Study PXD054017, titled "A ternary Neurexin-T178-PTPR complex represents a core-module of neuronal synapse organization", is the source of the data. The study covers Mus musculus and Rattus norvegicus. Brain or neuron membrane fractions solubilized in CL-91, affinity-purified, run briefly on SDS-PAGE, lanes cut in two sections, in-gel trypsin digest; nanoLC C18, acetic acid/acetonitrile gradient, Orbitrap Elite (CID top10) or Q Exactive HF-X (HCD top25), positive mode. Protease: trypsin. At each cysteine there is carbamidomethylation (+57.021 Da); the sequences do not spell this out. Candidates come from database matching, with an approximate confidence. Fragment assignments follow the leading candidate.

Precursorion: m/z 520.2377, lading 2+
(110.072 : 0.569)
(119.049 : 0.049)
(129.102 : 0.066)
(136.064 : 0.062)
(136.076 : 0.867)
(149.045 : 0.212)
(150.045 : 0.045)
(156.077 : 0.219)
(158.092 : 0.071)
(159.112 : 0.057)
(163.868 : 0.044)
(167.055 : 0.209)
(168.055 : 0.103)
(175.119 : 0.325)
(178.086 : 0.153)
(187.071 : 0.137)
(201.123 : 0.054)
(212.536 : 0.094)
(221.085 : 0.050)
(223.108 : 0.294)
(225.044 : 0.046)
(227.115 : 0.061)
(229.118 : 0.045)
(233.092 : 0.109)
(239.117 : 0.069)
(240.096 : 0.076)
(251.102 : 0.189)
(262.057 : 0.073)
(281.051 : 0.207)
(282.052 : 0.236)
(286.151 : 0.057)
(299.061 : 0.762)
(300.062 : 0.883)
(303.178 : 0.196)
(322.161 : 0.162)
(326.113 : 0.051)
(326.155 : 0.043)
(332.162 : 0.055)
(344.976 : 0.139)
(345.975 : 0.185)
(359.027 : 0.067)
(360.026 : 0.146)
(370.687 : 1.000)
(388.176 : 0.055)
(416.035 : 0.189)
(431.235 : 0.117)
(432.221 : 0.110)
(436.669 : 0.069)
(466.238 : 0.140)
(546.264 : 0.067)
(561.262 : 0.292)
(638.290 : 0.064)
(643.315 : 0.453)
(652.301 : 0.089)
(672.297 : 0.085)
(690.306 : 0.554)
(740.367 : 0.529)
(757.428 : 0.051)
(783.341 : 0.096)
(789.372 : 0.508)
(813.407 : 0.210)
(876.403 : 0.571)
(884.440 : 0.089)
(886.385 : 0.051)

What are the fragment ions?
m/z 136.076: Imm-Y
m/z 876.403: y7+
m/z 690.306: y5+
m/z 789.372: y6+
m/z 175.119: y1+
m/z 223.108: a2+
m/z 561.262: y4+
m/z 303.178: y2+
m/z 251.102: b2+
m/z 432.221: y3+
m/z 233.092: b2-H2O+
m/z 672.297: y5-H2O+
m/z 158.092: y1-NH3+
m/z 286.151: y2-NH3+
m/z 332.162: b3-H2O+

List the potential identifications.
YSVEEEQR (99%)

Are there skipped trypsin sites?
No.

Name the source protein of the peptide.
Protocadherin-19 (Pcdh19, Q80TF3, Mus musculus), residues 27 to 34; number of other genes with the same peptide: 1.

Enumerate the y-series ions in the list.
y1, y2, y3, y4, y5, y6 and y7.

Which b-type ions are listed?
b2.